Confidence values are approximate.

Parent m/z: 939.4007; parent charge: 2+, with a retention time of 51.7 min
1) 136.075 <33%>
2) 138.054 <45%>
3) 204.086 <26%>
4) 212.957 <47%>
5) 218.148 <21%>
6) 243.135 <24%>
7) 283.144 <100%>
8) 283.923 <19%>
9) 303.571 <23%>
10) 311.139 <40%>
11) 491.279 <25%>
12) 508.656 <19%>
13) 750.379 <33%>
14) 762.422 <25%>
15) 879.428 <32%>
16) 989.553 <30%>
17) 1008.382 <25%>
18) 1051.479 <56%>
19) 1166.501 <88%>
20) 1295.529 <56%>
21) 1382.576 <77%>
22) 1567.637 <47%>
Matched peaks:
y6 750.379
y7 879.428
y9 1051.479
y10 1166.501
y11 1295.529
y12 1382.576
y14 1567.637
b2 311.139
a2 283.144
imm Y 136.075
Top hit: FYGQSEDGDEFNNSIR, 90%
PTMs: none
Elemental formula: C80H112N22O31
Intensity explained: 63%
Precursor neutral mass: 1876.787 Da

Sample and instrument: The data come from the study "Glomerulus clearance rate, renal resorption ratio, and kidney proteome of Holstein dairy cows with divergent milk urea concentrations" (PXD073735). The sample derives from Bos taurus. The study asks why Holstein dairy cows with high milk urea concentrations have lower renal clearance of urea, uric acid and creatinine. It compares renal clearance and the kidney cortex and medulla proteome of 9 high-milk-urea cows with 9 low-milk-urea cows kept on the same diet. The sample: strain: German Holstein; material: kidney cortex and medulla; medium: total mixed ration, 15% crude protein. Proteins were proteolysed with trypsin. Spectra from Q Exactive HF.